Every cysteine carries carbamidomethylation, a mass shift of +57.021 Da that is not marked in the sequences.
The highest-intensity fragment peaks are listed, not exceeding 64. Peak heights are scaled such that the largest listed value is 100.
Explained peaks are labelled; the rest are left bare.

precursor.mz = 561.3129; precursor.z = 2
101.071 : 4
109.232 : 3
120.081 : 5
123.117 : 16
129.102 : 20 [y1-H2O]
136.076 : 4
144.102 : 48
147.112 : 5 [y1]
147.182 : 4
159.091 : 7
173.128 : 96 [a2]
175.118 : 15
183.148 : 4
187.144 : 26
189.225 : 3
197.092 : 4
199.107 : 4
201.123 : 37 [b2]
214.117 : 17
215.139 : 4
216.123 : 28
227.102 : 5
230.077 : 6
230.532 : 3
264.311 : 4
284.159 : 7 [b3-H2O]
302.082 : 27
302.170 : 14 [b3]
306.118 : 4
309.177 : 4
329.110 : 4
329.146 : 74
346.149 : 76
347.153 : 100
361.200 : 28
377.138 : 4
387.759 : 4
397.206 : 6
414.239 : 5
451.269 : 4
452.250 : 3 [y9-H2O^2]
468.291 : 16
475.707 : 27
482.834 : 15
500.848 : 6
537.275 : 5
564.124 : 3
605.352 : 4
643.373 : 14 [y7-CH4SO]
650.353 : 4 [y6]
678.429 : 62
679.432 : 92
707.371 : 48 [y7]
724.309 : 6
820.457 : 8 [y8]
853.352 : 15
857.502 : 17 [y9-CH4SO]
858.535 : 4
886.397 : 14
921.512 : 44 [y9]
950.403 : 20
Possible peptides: {"TVTIGIM[Oxidation]SGVK": 0.99}
Modifications: oxidation on M7 | Elemental formula: C48H88N12O16S | Share of listed intensity explained: 27% | Bonds covered: 5 of 10 | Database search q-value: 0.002 | Observed mass: 1120.611 Da

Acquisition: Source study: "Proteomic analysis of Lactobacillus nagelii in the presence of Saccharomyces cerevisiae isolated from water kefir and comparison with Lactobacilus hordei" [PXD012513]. The protease here was trypsin. The peptide ions were fragmented by HCD; the mass spectrometer was Q Exactive HF.